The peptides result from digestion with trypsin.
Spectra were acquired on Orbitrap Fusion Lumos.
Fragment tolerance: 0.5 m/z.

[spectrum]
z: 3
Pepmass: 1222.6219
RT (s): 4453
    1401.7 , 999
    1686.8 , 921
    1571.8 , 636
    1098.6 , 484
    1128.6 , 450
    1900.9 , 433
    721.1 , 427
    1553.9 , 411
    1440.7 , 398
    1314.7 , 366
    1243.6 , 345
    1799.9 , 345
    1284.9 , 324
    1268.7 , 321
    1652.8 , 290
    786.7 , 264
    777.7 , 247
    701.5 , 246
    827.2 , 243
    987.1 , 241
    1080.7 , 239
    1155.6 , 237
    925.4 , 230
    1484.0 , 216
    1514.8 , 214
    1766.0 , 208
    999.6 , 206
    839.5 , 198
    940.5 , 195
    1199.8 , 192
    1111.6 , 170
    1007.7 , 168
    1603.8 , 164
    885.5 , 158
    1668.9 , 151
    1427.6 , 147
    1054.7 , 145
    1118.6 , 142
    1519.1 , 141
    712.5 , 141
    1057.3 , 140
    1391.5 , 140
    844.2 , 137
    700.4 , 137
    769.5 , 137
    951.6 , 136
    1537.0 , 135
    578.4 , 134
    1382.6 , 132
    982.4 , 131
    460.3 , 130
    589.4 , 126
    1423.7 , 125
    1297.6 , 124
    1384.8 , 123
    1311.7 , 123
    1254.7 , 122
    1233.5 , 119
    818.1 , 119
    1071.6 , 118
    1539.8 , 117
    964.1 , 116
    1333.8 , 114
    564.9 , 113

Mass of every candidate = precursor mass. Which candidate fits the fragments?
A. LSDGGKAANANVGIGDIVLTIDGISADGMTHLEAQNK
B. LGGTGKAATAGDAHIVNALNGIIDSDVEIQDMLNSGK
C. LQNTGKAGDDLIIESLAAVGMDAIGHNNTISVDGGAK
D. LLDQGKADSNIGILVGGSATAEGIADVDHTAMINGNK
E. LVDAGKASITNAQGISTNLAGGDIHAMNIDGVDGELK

A. Tally of matched b and y ions: 41 for A, 6 for B, 7 for C, 7 for D and 0 for E.

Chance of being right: 99%
Peak assignments: y4 at 460.3 | y10^2 at 564.9 | b13^2 at 578.4 | y5 at 589.4 | b8 at 700.4 | y13^2 at 701.5 | b16^2 at 721.1 | b17^2 at 777.7 | y15^2 at 786.7 | b18-18^2 at 818.1 | b18^2 at 827.2 | y7 at 839.5 | y16^2 at 844.2 | b10 at 885.5 | y8 at 940.5 | b11 at 999.6 | y19^2 at 1007.7 | y20^2 at 1057.3 | y9 at 1071.6 | b12 at 1098.6 | y10-17 or y34-18^3 at 1111.6 | y10 at 1128.6 | b13 at 1155.6 | y23^2 at 1199.8 | y11 at 1243.6 | b14 at 1268.7 | y25^2 at 1284.9 | y12-17 at 1297.6 | y12 at 1314.7 | y27^2 at 1391.5 | y13 at 1401.7 | b16-17 at 1423.7 | b16 at 1440.7 | y29^2 at 1484.0 | y14 at 1514.8 | b17 at 1553.9 | y15 at 1571.8 | b33^2 at 1603.8 | b18 at 1652.8 | y16-18 at 1668.9 | y16 at 1686.8 | b19 at 1766.0 | y17 at 1799.9 | y18 at 1900.9